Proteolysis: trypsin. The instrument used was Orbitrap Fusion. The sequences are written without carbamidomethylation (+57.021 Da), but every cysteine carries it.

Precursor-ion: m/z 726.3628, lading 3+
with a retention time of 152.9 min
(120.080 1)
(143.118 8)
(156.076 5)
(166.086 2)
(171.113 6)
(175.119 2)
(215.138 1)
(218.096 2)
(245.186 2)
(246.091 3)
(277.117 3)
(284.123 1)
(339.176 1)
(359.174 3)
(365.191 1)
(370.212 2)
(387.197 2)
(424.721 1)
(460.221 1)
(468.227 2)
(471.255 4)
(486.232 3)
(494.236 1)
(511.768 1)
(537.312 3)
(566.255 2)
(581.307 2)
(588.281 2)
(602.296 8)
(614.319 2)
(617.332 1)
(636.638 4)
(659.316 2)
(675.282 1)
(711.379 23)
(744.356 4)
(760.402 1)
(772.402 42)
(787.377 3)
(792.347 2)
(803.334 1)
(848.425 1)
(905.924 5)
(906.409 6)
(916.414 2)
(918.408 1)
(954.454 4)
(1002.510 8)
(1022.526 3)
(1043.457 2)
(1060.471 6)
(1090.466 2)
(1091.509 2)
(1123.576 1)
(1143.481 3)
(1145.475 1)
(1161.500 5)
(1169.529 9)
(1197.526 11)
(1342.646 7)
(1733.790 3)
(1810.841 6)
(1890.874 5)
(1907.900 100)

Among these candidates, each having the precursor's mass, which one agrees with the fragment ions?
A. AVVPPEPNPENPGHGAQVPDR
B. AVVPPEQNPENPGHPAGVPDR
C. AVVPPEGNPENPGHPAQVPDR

It's B: AVVPPEQNPENPGHPAGVPDR.

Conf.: confident, 99%
Ions assigned: y18 = 1907.900, y7 = 711.379, y10 = 1002.510, a2 = 143.118, y13 = 1342.646, y17 = 1810.841, b2 = 171.113, y17++ = 905.924, y18-NH3 = 1890.874, y18+++ = 636.638, y18++ = 954.454, internal-PPEQN = 566.255, y1 = 175.119, y3 = 387.197, y6 = 614.319, y8 = 848.425, y8++ = 424.721